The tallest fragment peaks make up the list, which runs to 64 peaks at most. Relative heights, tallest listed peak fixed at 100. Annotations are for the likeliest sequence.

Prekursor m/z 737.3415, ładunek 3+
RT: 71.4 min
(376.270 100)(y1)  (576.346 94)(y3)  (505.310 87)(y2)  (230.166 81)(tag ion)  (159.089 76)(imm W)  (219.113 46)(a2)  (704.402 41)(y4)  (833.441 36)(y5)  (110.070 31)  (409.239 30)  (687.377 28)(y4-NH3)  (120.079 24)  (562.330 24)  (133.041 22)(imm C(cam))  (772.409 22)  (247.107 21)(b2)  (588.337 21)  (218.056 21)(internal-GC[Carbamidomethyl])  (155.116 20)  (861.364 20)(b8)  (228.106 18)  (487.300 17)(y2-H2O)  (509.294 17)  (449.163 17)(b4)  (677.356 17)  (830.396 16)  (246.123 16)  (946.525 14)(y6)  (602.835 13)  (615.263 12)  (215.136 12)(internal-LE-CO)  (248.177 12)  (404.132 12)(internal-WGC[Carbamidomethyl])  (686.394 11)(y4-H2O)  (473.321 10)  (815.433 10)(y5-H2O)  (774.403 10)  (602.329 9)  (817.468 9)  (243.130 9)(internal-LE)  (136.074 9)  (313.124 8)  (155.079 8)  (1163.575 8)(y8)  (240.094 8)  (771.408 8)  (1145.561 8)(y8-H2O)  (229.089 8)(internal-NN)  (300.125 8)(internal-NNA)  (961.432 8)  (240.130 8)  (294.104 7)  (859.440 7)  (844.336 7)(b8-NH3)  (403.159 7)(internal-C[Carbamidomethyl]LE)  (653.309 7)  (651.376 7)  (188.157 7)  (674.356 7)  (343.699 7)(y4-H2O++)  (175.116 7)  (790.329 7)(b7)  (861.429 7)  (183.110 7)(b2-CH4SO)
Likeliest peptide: M[Oxidation]VSDINNAWGC[Carbamidomethyl]LEQAEK[TMT6plex] (secure)
Mods: oxidation on M1, carbamidomethylation on C11 and a TMT 6/10/11-plex tag on K17
Molecular formula: C90[13C]4H149N24[15N]O32S2
Calculated mass: 2209.0346 Da
Error: -14.5 ppm
Share of listed intensity explained: 66%
Backbone bonds with an ion: 11 of 16
From protein: Alpha-actinin-1 (Actn1, Q7TPR4)
Species: Mus musculus
Observed mass: 2209.003 Da

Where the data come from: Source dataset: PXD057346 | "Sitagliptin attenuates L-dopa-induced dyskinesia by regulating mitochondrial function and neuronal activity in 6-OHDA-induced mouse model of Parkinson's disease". The sample was prepared from Mus musculus. Conditions of this sample: run type: fraction series; material: striatum; mixed conditions: vehicle + L-dopa and sitagliptin + L-dopa; fraction: fraction 05. Cleavage enzyme: trypsin. Precursors were fragmented using HCD; instrument: Orbitrap Exploris 240.